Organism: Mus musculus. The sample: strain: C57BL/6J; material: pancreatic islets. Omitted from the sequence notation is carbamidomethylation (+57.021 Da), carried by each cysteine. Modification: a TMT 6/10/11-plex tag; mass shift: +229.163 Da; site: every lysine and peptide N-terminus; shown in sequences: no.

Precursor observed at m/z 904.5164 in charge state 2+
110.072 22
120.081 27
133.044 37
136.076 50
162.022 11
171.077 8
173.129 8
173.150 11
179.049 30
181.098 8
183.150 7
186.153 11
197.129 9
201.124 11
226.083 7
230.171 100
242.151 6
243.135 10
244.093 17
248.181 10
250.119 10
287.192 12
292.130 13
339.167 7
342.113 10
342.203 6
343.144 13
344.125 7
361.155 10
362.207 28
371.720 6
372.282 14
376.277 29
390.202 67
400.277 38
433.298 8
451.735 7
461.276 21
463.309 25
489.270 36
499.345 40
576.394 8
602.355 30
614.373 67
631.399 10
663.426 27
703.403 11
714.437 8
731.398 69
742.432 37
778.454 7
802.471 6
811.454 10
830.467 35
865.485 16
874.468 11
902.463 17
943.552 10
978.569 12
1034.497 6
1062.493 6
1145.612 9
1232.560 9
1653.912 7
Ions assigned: whole tag at 230.171, b4 at 731.398, b1 at 390.202, imm(C(cam)) at 133.044, b2 at 489.270, b5 at 830.467, b3 at 602.355, y1 at 376.277, a1 at 362.207, y4 at 663.426, y2 at 463.309, a2 at 461.276, y6 at 865.485, y7 at 978.569, a4 at 703.403, b6 at 943.552, b8 at 1145.612, y3 at 576.394, y5 at 778.454, internal-VLE at 342.203, a5 at 802.471
Sequence: CVLEVISDSLSK
ID confidence: 99%
Close rivals: n/a
Modifications: only the fixed ones
Calculated monoisotopic mass: 1807.0167 Da
Intensity explained: 48%
Bond coverage: 11 of 11
Source protein: Chromogranin-A (Chga, P26339)
Location: 35-46
Taxon: Mus musculus